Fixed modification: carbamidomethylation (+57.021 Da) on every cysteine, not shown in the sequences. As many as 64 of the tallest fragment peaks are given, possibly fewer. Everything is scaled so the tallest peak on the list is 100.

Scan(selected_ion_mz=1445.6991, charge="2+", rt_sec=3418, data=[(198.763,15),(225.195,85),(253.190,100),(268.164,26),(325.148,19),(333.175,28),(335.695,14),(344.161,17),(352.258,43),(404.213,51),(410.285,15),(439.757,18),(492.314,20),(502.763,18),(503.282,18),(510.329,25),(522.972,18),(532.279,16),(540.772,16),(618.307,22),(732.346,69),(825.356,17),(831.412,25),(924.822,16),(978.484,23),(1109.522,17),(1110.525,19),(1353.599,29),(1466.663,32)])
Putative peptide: (+26)-ILVTGPSTGAQEMIIDEMFVNDVAGEK
ID confidence: 90%
PTMs: an acetaldehyde adduct on the N-terminus; Monoisotopic mass: 2889.4140 Da; Precursor error: -10.5 ppm; Share of listed intensity explained: 73%; Bonds covered: 13 of 26; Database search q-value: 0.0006; Species: Flavobacterium johnsoniae; Order not shown by the fragments: I1-L2, T4-G5, P6-I14, D16-E17, G25-K27
Peak assignments: a2 225.195 | b2 253.190 | y3 333.175 | b3 352.258 | y4 404.213 | b5-H2O 492.314 | y5 503.282 | b5 510.329 | y6 618.307 | y7 732.346 | y8 831.412 | y9 978.484 | y10 1109.522 | y10 isotope 1110.525 | y12 1353.599 | y13 1466.663

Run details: Species of origin: Flavobacterium johnsoniae UW101. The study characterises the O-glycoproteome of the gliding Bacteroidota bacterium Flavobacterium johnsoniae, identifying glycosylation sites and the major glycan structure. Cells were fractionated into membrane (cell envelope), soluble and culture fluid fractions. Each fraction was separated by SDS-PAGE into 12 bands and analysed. Experimental condition: strain: UW101; material: soluble fraction; extract: SDS-PAGE gel bands, trypsin digest. enzyme=trypsin. The spectra were recorded on Orbitrap Fusion Lumos.